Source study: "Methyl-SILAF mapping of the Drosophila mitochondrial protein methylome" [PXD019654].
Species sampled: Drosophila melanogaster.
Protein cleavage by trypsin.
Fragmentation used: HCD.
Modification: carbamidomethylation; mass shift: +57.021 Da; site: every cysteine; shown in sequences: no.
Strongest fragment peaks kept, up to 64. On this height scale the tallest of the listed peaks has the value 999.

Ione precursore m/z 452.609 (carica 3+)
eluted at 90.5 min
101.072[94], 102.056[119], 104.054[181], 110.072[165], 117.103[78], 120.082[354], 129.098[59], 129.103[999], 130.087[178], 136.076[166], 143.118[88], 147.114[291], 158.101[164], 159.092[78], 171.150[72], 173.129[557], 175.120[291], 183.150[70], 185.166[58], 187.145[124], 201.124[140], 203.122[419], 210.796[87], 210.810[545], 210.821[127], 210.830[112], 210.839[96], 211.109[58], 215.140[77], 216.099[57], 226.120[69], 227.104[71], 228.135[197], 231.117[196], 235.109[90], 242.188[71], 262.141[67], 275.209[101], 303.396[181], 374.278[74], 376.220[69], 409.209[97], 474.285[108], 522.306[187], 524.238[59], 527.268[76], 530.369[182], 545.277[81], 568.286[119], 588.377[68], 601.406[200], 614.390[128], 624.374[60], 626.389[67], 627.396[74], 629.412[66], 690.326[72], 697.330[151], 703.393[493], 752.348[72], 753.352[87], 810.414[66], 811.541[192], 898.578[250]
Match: MVVQSPLAGVVKK (confidence 99%)
PTMs: none
Share of listed intensity explained: 37%
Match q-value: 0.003
Specificity: one end was not made by the enzyme
Stretches of unproven order: M1-V2, V3-Q4, P6-L7, G9-V10
Fragment matches: 101.072 immonium Q, 104.054 immonium M, 129.103 y1-H2O, 130.087 y1-NH3, 147.114 y1, 203.122 a2, 228.135 int. AGV, 231.117 b2, 275.209 y2, 374.278 y3, 527.268 b5-H2O, 530.369 y5, 545.277 b5, 601.406 y6, 811.541 y8, 898.578 y9